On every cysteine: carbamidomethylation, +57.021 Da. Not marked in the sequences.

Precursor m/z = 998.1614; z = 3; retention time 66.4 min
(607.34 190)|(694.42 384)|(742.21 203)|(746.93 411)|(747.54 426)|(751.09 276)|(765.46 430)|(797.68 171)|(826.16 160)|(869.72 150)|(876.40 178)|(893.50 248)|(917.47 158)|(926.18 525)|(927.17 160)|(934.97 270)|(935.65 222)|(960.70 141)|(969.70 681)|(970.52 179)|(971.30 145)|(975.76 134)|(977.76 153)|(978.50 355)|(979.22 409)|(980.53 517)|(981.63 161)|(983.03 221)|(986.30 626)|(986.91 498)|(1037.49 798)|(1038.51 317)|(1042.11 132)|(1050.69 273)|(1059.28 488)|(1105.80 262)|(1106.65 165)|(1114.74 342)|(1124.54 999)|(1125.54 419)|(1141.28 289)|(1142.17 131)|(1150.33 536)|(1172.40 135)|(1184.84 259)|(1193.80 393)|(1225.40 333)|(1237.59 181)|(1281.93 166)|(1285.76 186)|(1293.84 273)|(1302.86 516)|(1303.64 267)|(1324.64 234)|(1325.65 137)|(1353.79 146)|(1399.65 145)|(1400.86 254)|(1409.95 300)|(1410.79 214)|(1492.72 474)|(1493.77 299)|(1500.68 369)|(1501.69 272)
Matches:
1. TAEELGM[+15.9949]QPAKINTPASLSGSQASW[+31.9898]TLR | highly likely
Mods: oxidation on M7 and dioxidation on W25; Chemical formula: C126H206N36O46S; Theoretical neutral mass: 2991.4608 Da; Bond coverage: 17 of 27; Species: Borreliella burgdorferi; Order taken from the database: T1-E4, G6-Q8, P9-I12, P15-A16, T26-L27
Interpreted peaks: 1124.54: y10, 1037.49: y9, 1150.33: b23++, 980.53: y8, 1302.86: b25++, 1059.28: y20++, 1492.72: y14, 765.46: y6, 1125.54: y10 13C, 746.93: y14++, 1193.80: b24++, 694.42: y5, 1500.68: b14, 978.50: b19++, 1114.74: b22++, 1225.40: y23++, 1038.51: y9 13C, 1409.95: b27++, 1493.77: y14 13C, 1141.28: b23-H2O++, 751.09: b14++, 1293.84: b25-H2O++, 1050.69: b21++, 1501.69: b14 13C, 934.97: b18++, 1400.86: b27-H2O++, 893.50: y7, 1324.64: y12, 607.34: y4, 1285.76: b12, 1237.59: y11, 876.40: b8, 797.68: y15++, 1281.93: y24++, 981.63: y8 13C, 826.16: b16-H2O++, 1399.65: b13, 1325.65: y12 13C

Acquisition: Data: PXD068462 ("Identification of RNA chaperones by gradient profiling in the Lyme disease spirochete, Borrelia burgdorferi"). The sample material stems from Borreliella burgdorferi. Recorded for this sample: run type: fraction series; strain: B31-5A4; material: cell lysate; medium: BSK-II medium; extract: glycerol gradient 10-40% fraction; fraction: fraction 1. The sample was digested using trypsin. The instrument was LTQ Orbitrap Velos, and the fragmentation method was CID. Fragments were measured at unit resolution, so match them within 0.5 m/z.